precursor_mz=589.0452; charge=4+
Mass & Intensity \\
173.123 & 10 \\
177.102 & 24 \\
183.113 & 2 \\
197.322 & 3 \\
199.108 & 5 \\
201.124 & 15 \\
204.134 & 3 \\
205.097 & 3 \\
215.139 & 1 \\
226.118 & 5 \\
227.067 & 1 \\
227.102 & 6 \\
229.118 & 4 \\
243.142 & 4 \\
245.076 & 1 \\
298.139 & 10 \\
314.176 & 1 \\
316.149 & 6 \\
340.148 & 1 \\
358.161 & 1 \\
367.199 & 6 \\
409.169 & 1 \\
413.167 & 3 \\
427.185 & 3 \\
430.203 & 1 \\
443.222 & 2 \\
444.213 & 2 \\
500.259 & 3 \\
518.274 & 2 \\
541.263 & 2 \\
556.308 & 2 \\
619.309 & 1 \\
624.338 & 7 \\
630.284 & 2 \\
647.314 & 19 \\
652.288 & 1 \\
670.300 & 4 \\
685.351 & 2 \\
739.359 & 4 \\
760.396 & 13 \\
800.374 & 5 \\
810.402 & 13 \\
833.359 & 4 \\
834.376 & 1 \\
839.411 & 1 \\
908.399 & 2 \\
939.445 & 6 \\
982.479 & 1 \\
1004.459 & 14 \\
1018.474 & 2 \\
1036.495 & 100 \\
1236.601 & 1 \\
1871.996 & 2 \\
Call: GFNKAELEDLSLPEADKEYGK (near certain)
Theoretical neutral mass: 2352.1485 Da
Precursor error: +1.3 ppm
Share of listed intensity explained: 85%
Bond coverage: 13 of 20
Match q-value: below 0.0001
Protein: Carboxypeptidase (SMACR_01911, A0A8S8ZX07)
Position in protein: 492-512
Species: Sordaria macrospora
Order taken from the database: G1-F2, N3-A5, E8-D9, S11-L12, K17-E18, G20-K21
Ion assignments: [(177.102, "a(2)"), (183.113, "int(LS-H2O)"), (199.108, "int(PE-CO)"), (201.124, "int(LS)"), (204.134, "y(2)"), (205.097, "b(2)"), (227.067, "int(ED-H2O)"), (227.102, "int(PE)"), (229.118, "int(DL)"), (245.076, "int(ED)"), (298.139, "int(PEA)"), (316.149, "int(DLS)"), (340.148, "int(LED-H2O)"), (358.161, "int(LED)"), (367.199, "y(3)"), (413.167, "int(PEAD)"), (430.203, "b(4)-NH3"), (443.222, "int(NKAE)"), (500.259, "b(5)-H2O"), (518.274, "b(5)"), (541.263, "int(PEADK)"), (624.338, "y(5)"), (630.284, "b(6)-NH3"), (647.314, "b(6)"), (670.300, "int(PEADKE)"), (739.359, "y(6)"), (760.396, "b(7)"), (810.402, "y(7)"), (939.445, "y(8)"), (1004.459, "b(9)"), (1018.474, "y(9)-H2O"), (1036.495, "y(9)"), (1236.601, "y(11)")]

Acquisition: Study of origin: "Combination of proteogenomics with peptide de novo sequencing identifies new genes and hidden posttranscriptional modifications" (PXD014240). The origin of the sample is Sordaria macrospora. Protease for the digest: trypsin.